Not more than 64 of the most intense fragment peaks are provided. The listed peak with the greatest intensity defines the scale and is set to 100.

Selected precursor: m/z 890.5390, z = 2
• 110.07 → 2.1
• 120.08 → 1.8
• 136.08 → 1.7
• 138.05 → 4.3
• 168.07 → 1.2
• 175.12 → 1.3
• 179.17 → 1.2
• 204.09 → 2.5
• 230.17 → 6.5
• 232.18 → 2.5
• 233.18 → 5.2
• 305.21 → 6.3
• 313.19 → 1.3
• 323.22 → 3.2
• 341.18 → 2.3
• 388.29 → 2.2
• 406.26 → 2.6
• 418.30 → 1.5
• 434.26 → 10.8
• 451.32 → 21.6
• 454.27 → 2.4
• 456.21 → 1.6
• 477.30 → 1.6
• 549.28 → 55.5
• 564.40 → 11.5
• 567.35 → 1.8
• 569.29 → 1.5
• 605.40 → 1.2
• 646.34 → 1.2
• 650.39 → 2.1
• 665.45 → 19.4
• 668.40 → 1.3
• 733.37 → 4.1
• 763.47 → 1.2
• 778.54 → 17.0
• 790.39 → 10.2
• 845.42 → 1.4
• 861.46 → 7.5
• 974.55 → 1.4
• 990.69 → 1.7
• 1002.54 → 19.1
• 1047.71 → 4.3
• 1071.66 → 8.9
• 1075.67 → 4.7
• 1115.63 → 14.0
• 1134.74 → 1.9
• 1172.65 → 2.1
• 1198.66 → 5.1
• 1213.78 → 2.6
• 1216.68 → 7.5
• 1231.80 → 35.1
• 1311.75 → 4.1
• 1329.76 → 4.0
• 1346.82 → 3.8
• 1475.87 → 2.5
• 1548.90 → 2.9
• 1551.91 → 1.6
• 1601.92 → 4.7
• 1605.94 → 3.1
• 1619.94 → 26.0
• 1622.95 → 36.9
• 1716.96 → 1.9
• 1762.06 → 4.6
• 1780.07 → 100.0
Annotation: 305.21 is cleaved tag | 341.18 is int PSGV | 406.26 is a1 | 434.26 is b1 | 451.32 is y1 | 454.27 is int PSGVI | 549.28 is b2 | 564.40 is y2 | 567.35 is int PSGVIL | 646.34 is b3 | 665.45 is y3 | 733.37 is b4 | 778.54 is y4 | 790.39 is b5 | 974.55 is a7 | 990.69 is y6 | 1002.54 is b7 | 1047.71 is y7 | 1115.63 is b8 | 1134.74 is y8 | 1198.66 is b9-H2O | 1213.78 is y9-H2O | 1216.68 is b9 | 1231.80 is y9 | 1311.75 is b10-H2O | 1329.76 is b10 | 1346.82 is y10 | 1780.07 is precursor
First choice: (tmtpro)-EDPSGVILTLK(tmtpro), very strong
Modified residues: a TMTpro tag on the N-terminus and a TMTpro tag on K11 | Chemical formula: C68[13C]14H140N14[15N]4O24 | Theoretical neutral mass: 1779.0639 Da | Precursor mass error: -0.3 ppm | Share of listed intensity explained: 70% | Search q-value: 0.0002 | Stretches of unproven order: V6-I7

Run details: Species of origin: Rattus norvegicus. Young adult (8 weeks) and aged (70 weeks) rats received ethanol or water by gavage every other day ten times, then were tested for spatial memory and behavioral flexibility. Hippocampal proteomes and phosphoproteomes were compared between ethanol- and water-treated rats within each age group using TMTpro multiplexing, with one plex per age group fractionated into many runs. Conditions of this sample: material: hippocampus; time: aged (70 weeks old at start); tmt mix: ethanol gavage and water gavage rats; fraction: 4. Digest: trypsin. The mass spectrometer was Q Exactive HF.